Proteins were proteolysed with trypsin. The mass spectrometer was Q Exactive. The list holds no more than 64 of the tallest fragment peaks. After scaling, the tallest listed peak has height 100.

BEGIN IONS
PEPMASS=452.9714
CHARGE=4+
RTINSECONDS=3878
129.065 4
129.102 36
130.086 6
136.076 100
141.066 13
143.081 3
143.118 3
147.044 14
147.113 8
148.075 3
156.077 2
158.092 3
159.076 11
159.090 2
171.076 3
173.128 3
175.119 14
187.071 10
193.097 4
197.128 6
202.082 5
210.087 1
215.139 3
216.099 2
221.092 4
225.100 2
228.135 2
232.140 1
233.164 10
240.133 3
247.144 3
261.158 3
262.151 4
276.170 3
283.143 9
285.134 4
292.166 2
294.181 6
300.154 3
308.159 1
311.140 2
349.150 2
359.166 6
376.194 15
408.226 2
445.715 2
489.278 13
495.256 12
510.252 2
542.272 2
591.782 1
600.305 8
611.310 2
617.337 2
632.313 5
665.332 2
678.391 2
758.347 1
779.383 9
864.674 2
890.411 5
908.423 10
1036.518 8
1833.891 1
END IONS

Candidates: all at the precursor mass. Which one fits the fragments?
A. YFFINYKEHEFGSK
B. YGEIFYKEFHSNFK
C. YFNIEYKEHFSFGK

Option B. Matched b and y ion counts: 2 for A, 10 for B and 2 for C.

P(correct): 0.99
What each peak is: 129.102: y1-H2O | 130.086: y1-NH3 | 136.076: Y immonium | 147.113: y1 | 159.076: GE-CO internal | 187.071: GE internal | 193.097: a2 | 202.082: SN internal | 221.092: b2 | 225.100: HS internal | 233.164: IF-CO internal | 261.158: IF internal | 276.170: y2-H2O | 283.143: FY-CO internal | 285.134: FH internal | 292.166: YK internal | 294.181: y2 | 300.154: GEI internal | 311.140: FY internal | 349.150: SNF internal | 408.226: y3 | 445.715: y7-H2O++ | 495.256: y4 | 510.252: y8-NH3++ | 542.272: KEFH internal | 591.782: y9-NH3++ | 632.313: y5 | 758.347: b12++ | 779.383: y6 | 890.411: y7-H2O | 908.423: y7 | 1036.518: y8